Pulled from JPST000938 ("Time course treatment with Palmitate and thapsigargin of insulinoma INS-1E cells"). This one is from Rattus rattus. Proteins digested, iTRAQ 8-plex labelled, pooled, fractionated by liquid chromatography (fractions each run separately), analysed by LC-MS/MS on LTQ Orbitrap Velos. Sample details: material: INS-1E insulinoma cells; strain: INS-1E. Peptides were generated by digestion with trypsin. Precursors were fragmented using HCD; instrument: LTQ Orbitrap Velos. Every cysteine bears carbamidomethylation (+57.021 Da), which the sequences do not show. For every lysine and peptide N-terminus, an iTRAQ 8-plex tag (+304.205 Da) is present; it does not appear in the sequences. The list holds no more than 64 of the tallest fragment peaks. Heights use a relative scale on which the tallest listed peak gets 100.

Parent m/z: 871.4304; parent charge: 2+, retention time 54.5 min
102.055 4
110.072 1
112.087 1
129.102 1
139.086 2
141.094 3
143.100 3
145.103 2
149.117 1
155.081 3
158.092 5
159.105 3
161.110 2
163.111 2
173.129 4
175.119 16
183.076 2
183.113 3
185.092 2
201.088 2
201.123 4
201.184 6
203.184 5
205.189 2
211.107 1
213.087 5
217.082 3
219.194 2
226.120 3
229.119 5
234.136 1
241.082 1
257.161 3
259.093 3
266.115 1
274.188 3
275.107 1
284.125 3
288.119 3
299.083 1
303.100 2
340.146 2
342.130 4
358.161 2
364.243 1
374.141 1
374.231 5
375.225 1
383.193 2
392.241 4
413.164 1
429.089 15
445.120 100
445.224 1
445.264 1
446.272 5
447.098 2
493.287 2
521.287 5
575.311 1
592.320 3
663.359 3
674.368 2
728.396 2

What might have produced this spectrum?
* SEAAM[+15.9949]EEVEATVR [99%]

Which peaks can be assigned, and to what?
102.055  immonium E
112.087  immonium R-NH3
158.092  y1-NH3
175.119  y1
257.161  y2-NH3
274.188  y2
364.243  a1
375.225  y3
392.241  b1
446.272  y4
493.287  a2
521.287  b2
575.311  y5
592.320  b3
663.359  b4
674.368  y6

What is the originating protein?
HscB mitochondrial iron-sulfur cluster co-chaperone (Hscb, A0A8I6A2K9, Rattus norvegicus), residues 176 to 188.